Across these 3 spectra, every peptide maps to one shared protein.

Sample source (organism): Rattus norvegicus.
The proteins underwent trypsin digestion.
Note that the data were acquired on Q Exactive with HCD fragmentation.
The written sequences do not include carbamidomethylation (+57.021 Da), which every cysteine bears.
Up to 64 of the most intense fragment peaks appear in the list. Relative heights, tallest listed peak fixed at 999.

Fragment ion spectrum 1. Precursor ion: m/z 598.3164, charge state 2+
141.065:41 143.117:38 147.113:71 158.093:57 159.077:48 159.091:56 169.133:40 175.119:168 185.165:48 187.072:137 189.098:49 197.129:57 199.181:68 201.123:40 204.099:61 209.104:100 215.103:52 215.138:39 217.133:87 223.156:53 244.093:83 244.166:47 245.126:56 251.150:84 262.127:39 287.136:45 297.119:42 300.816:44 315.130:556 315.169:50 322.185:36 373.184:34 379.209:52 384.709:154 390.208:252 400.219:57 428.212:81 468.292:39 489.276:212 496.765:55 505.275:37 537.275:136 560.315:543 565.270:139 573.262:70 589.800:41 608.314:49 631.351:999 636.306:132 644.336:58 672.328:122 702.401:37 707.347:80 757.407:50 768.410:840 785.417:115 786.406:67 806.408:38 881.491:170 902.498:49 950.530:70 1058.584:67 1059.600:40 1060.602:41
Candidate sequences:
1. ADQLHAAVGASR - very high, 99%
What each peak is: 631.351 (y7) | 768.410 (y8) | 315.130 (b3) | 560.315 (y6) | 390.208 (y4) | 489.276 (y5) | 881.491 (y9) | 175.119 (y1) | 384.709 (y8 2+) | 565.270 (b5) | 187.072 (b2) | 537.275 (a5) | 636.306 (b6) | 209.104 (int(HA)) | 251.150 (int(LH)) | 244.093 (int(DQ)) | 428.212 (b4) | 707.347 (b7) | 400.219 (a4) | 158.093 (y1-NH3) | 245.126 (y2-NH3) | 496.765 (y10-NH3 2+) | 223.156 (int(LH-CO)) | 379.209 (int(QLH)) | 608.314 (a6) | 159.077 (a2) | 287.136 (a3) | 297.119 (b3-H2O) | 589.800 (parent-NH3 2+) | 806.408 (b8) | 505.275 (y10 2+) | 322.185 (int(LHA)) | 373.184 (y4-NH3)

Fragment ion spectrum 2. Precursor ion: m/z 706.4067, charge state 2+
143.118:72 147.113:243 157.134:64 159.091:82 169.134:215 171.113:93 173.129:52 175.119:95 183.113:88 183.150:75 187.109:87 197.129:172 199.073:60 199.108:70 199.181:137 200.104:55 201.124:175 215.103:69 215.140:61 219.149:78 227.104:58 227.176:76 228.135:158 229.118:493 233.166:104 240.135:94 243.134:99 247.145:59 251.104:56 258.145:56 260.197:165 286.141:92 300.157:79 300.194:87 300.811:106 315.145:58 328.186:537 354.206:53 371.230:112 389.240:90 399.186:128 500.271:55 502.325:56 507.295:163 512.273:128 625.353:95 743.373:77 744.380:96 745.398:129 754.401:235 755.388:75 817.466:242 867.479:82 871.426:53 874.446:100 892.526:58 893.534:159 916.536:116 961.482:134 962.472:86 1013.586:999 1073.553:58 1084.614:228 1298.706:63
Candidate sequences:
1. LN[+0.9840]VAPVSDIIEIK - very high, 98%
What each peak is: 1013.586 (y9) | 328.186 (b3) | 229.118 (b2) | 147.113 (y1) | 817.466 (y7) | 1084.614 (y10) | 169.134 (int(PV-CO)) | 201.124 (a2) | 197.129 (int(PV)) | 260.197 (y2) | 507.295 (y9 2+) | 199.181 (int(II-CO)) | 399.186 (int(PVSD)) | 512.273 (int(PVSDI)) | 916.536 (y8) | 371.230 (y3-H2O) | 243.134 (int(IE)) | 625.353 (int(PVSDII)) | 171.113 (int(VA)) | 286.141 (int(N[+0.9840]VA)) | 389.240 (y3) | 187.109 (int(VS)) | 300.194 (a3) | 227.176 (int(II)) | 143.118 (int(VA-CO)) | 215.103 (int(N[+0.9840]V)) | 1298.706 (y12) | 215.140 (int(IE-CO)) | 502.325 (y4)

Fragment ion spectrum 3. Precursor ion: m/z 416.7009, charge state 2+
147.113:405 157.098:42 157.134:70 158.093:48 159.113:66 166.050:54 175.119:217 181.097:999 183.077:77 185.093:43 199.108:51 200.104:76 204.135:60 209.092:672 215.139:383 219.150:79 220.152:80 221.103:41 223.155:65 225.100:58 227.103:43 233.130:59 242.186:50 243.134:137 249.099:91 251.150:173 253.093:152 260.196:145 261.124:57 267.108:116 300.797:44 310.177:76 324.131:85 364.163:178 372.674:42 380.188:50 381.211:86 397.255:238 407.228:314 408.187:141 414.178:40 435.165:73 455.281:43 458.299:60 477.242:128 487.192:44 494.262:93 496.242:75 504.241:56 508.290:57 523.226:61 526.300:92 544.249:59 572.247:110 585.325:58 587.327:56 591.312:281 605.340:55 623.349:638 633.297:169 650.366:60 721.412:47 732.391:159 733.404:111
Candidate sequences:
1. AQHDAYK - high, 95%
What each peak is: 147.113 (y1) | 633.297 (y5) | 408.187 (parent-NH3 2+) | 381.211 (y3) | 183.077 (b2-NH3) | 200.104 (b2) | 310.177 (y2) | 496.242 (y4) | 435.165 (b4-NH3) | 523.226 (b5) | 372.674 (y6-NH3 2+)

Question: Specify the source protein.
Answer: Electron transfer flavoprotein subunit alpha, mitochondrial (Etfa, P13803).

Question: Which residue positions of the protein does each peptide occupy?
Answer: AQHDAYK (79-85), LNVAPVSDIIEIK (127-139), ADQLHAAVGASR (238-249).

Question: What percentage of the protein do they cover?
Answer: The sequence coverage is 32 of 333 residues, equal to 10%.